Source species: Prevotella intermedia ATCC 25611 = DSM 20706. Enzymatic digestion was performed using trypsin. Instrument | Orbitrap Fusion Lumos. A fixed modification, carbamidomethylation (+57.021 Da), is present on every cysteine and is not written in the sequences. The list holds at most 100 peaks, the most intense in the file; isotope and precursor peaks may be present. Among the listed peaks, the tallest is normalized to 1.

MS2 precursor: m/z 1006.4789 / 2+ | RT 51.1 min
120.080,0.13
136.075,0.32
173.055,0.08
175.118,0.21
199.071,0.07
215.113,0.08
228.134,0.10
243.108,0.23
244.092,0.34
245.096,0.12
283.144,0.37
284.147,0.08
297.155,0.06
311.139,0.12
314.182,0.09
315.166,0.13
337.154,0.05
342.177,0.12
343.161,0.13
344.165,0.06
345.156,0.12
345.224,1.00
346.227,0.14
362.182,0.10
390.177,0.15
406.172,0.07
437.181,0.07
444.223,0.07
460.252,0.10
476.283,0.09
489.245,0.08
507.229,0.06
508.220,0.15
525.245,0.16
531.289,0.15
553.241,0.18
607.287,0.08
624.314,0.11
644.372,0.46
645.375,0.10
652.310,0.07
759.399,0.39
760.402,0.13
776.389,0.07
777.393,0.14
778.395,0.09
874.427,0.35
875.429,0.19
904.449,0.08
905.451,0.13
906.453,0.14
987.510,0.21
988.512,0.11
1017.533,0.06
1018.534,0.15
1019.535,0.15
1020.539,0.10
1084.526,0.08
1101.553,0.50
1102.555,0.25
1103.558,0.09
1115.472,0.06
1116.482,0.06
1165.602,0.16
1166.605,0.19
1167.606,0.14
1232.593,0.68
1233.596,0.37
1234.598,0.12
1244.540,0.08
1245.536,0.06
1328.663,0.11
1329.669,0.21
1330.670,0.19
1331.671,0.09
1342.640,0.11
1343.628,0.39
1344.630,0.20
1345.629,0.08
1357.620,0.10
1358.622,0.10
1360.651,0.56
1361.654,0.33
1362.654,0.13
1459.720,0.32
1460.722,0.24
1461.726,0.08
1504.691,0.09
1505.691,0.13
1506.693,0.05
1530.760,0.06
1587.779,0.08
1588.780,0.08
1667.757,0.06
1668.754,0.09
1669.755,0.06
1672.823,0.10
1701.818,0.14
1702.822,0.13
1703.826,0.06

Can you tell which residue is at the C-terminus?
R (arginine).

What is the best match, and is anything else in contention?
YFGGGAVQMNIDDLADGIR
Reliability: firm, 99%

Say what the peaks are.
175.118 y1 | 345.224 y3 | 460.252 y4 | 531.289 y5 | 644.372 y6 | 759.399 y7 | 874.427 y8 | 987.510 y9 | 1101.553 y10 | 1232.593 y11 | 1360.651 y12 | 1459.720 y13 | 1530.760 y14 | 1587.779 y15 | 1701.818 y17 | 311.139 b2 | 553.241 b6 | 652.310 b7 | 1084.526 y10-NH3 | 1342.640 y12-H2O | 1343.628 y12-NH3 | 283.144 a2 | 525.245 a6 | 624.314 a7 | 173.055 int DG | 228.134 int VQ | 243.108 int GGGA | 244.092 int ADG | 343.161 int NID | 120.080 immonium F | 136.075 immonium Y | 245.096 int ADG 13C | 284.147 a2 13C | 344.165 int NID 13C | 346.227 y3 13C | 645.375 y6 13C | 760.402 y7 13C | 875.429 y8 13C | 988.512 y9 13C | 1102.555 y10 13C | 1103.558 y10 13C2 | 1233.596 y11 13C | 1234.598 y11 13C2 | 1344.630 y12-NH3 13C | 1345.629 y12-NH3 13C2 | 1361.654 y12 13C | 1362.654 y12 13C2 | 1460.722 y13 13C | 1461.726 y13 13C2 | 1588.780 y15 13C | 1702.822 y17 13C | 1703.826 y17 13C2

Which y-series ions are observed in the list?
y1, y3, y4, y5, y6, y7, y8, y9, y10, y11, y12, y13, y14, y15 and y17.

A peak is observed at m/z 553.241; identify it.
m/z 553.241 is assigned as b6, that is, the first 6 residues (YFGGGA), charge 1+.